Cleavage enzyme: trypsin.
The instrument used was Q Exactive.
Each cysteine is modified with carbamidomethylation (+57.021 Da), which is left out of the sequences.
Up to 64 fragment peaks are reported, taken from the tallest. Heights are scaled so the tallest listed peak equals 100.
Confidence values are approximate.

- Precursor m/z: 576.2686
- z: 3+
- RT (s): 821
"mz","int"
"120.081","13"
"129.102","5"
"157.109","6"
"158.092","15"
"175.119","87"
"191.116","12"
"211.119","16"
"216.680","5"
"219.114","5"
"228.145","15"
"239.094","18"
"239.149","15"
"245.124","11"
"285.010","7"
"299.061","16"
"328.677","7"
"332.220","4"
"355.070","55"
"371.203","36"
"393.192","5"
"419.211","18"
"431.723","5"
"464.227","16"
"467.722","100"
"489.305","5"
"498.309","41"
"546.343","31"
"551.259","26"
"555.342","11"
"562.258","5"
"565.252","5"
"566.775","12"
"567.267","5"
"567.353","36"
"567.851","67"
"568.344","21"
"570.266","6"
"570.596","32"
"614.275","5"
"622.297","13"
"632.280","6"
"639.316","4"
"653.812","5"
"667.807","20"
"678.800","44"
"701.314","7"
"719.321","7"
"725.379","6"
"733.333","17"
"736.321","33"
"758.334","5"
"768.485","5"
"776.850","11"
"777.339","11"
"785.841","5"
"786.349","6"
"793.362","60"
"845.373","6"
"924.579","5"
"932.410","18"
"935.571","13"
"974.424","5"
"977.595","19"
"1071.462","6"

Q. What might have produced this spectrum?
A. VRDERYDGNASAMSR (0.99)

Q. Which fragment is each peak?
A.
120.081  b2-NH3^2
157.109  y1-H2O
158.092  y1-NH3
175.119  y1
239.149  b2-NH3
245.124  y2-NH3
328.677  b5^2
371.203  b3
393.192  y3
464.227  y4
467.722  b7^2
551.259  y5
570.266  p-H2O^3
570.596  p-NH3^3
614.275  y11^2
622.297  y6
639.316  b5-NH3
667.807  b12^2
678.800  y12^2
719.321  y7-NH3
733.333  b13^2
736.321  y13^2
776.850  b14^2
793.362  y8
974.424  b8-NH3
1071.462  y10

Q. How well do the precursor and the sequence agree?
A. The calculated value is m/z 576.2690, and the resulting error is -0.8 ppm.